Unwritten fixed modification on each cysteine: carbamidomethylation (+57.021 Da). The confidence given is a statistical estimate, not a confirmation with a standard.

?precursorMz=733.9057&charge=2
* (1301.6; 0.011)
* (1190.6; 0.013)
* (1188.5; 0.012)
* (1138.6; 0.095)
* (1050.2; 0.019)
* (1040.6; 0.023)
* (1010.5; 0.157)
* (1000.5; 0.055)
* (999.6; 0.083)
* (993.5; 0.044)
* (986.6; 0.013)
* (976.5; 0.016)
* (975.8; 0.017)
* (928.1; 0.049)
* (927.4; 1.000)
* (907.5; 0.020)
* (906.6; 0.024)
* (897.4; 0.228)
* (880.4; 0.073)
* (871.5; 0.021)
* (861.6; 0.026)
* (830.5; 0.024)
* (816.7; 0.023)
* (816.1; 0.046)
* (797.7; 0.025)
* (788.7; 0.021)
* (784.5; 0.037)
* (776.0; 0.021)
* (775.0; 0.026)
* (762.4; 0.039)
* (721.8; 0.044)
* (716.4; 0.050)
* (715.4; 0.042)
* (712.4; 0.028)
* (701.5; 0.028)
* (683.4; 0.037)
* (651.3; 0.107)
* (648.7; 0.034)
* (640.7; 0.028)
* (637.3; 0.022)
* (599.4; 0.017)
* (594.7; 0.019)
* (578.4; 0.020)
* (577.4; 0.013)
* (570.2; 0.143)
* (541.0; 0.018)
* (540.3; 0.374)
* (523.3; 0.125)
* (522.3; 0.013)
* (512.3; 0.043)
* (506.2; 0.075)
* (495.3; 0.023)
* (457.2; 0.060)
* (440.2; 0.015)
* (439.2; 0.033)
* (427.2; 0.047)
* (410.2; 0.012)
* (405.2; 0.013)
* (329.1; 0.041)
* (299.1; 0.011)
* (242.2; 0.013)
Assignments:
ion	m/z
y2	329.1
y3	457.2
y4	570.2
y5	683.4
y6	830.5
y7	927.4
y8	1040.6
b3	299.1
b4	427.2
b5	540.3
b6	637.3
b7	784.5
b8	897.4
b9	1010.5
b10	1138.6
y3-H2O	439.2
b4-NH3	410.2
b5-NH3	523.3
b8-NH3	880.4
b9-NH3	993.5
a5	512.3
Top candidate: LANQIPFIIQYF
Reliability: 0.99
Elemental formula: C73H107N15O17
Protein: Interferon-induced GTP-binding protein Mx2 (MX2, P20592)
Protein positions: 641-652
Termini: one end was not made by the enzyme
Stretches of unproven order: L1-N3, Y11-F12

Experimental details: Species of origin: Homo sapiens. Experimental condition: strain: 293T; material: cell lysate; extract: streptavidin affinity purification. The proteins were cleaved with trypsin. Instrument = LTQ Orbitrap Velos. Fragment tolerance: 0.5 m/z.